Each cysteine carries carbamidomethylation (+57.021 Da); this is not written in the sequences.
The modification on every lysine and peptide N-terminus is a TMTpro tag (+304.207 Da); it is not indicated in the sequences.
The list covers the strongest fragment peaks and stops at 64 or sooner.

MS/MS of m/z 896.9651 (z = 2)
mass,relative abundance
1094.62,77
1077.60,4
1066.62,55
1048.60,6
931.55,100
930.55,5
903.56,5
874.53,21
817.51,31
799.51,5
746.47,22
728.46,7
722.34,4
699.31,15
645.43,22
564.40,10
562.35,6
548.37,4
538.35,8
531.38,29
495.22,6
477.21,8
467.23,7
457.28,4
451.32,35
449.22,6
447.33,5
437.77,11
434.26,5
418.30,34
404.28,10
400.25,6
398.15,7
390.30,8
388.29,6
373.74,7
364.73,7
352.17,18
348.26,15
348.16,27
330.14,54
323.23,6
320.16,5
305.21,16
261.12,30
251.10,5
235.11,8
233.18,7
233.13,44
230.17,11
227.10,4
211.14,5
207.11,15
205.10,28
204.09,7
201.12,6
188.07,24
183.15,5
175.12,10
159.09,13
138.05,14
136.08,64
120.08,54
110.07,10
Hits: {"LLNTAGGYPYSFW": 0.99}
Modifications: only the fixed ones; Formula: C81[13C]7H122N16[15N]2O22; Calculated monoisotopic mass: 1791.9157 Da; Precursor error: -0.0 ppm; Matched intensity: 73%; Backbone bonds with an ion: 10 of 12; Protein match: Contactin-associated protein 1 (Cntnap1, P97846); Cleavage: one end was not made by the enzyme
Fragment annotation:
205.10,y1
352.17,y2
699.31,y5
418.30,b1
531.38,b2
645.43,b3
746.47,b4
817.51,b5
874.53,b6
931.55,b7
1094.62,b8
728.46,b4-H2O
799.51,b5-H2O
1077.60,b8-NH3
390.30,a1
903.56,a7
1066.62,a8
207.11,int(SF-CO)
233.13,int(YP-CO)
235.11,int(SF)
251.10,int(YS)
261.12,int(YP)
330.14,int(PYS-H2O)
348.16,int(PYS)
495.22,int(PYSF)
120.08,immonium F
136.08,immonium Y
159.09,immonium W
305.21,intact tag

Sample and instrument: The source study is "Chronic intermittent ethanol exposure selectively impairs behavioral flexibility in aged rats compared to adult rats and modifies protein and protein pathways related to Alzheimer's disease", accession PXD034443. The specimen is from Rattus norvegicus. The sample: material: hippocampus; time: young adult (8 weeks old at start); tmt mix: ethanol gavage and water gavage rats; fraction: 19. Digest: trypsin. The instrument was Q Exactive HF.